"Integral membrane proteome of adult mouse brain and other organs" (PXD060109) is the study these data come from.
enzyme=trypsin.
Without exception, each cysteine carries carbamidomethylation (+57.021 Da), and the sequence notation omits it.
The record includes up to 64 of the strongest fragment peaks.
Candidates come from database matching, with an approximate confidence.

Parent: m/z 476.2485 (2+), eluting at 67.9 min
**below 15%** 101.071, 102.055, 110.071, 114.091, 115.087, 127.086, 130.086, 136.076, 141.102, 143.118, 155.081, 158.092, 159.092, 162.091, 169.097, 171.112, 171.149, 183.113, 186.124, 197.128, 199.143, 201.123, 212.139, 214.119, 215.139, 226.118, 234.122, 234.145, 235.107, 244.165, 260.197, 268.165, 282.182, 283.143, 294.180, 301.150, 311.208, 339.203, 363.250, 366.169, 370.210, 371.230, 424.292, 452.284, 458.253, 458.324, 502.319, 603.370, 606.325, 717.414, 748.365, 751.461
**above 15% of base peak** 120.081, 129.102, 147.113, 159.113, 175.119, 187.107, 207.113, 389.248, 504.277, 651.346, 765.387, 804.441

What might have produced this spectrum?
SVNFDTIR
Conf.: 0.99

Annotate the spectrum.
immonium F	120.081
y1-NH3	158.092
a2	159.113
b2-H2O	169.097
y1	175.119
internal VN-CO	186.124
b2	187.107
internal TI-H2O	197.128
internal VN	214.119
internal TI	215.139
b3-H2O	283.143
b3	301.150
y3	389.248
y4	504.277
y5	651.346
y6-NH3	748.365
y6	765.387

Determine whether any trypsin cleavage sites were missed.
None present.